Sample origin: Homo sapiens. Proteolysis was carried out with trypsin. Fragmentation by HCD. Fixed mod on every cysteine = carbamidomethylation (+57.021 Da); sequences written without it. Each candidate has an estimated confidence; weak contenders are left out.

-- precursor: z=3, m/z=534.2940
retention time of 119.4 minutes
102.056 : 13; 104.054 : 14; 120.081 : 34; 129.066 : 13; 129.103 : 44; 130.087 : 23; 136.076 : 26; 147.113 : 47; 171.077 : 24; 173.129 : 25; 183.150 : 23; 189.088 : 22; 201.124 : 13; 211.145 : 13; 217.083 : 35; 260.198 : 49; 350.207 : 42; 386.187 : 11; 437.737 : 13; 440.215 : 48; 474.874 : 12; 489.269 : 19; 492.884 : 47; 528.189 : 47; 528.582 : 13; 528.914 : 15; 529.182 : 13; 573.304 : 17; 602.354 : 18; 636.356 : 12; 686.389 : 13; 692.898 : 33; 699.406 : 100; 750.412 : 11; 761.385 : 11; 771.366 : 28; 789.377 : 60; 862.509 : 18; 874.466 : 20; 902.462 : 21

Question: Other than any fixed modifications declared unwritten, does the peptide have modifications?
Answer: Negative.

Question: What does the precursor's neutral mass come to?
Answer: 1599.860 Da, where the mass equals 3 times (m/z − 1.00728).

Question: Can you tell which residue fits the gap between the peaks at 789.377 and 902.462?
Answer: The spacing of 113.085 matches leucine or isoleucine (L/I), whose residue mass is 113.084.

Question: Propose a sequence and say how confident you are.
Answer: TDLSRESIPLNDLK [almost certain, 99%]

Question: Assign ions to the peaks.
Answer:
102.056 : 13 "imm E"; 104.054 : 14 "n/a"; 120.081 : 34 "n/a"; 129.066 : 13 "n/a"; 129.103 : 44 "y1-H2O"; 130.087 : 23 "y1-NH3"; 136.076 : 26 "n/a"; 147.113 : 47 "y1"; 171.077 : 24 "n/a"; 173.129 : 25 "int(LS-CO)"; 183.150 : 23 "int(IP-CO)"; 189.088 : 22 "a2"; 201.124 : 13 "int(LS)"; 211.145 : 13 "int(IP)"; 217.083 : 35 "b2"; 260.198 : 49 "y2"; 350.207 : 42 "y6^2+"; 386.187 : 11 "b7-H2O^2+"; 437.737 : 13 "n/a"; 440.215 : 48 "int(PLND)"; 474.874 : 12 "n/a"; 489.269 : 19 "y4"; 492.884 : 47 "n/a"; 528.189 : 47 "n/a"; 528.582 : 13 "n/a"; 528.914 : 15 "n/a"; 529.182 : 13 "n/a"; 573.304 : 17 "b5"; 602.354 : 18 "y5"; 636.356 : 12 "y11^2+"; 686.389 : 13 "n/a"; 692.898 : 33 "y12^2+"; 699.406 : 100 "y6"; 750.412 : 11 "y13^2+"; 761.385 : 11 "a7"; 771.366 : 28 "b7-H2O"; 789.377 : 60 "b7"; 862.509 : 18 "n/a"; 874.466 : 20 "a8"; 902.462 : 21 "b8"

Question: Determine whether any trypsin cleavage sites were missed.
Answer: Yes: after R5 (1 in all).

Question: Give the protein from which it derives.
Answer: TBC domain-containing protein kinase-like protein (TBCK, Q8TEA7), residues 743 to 756.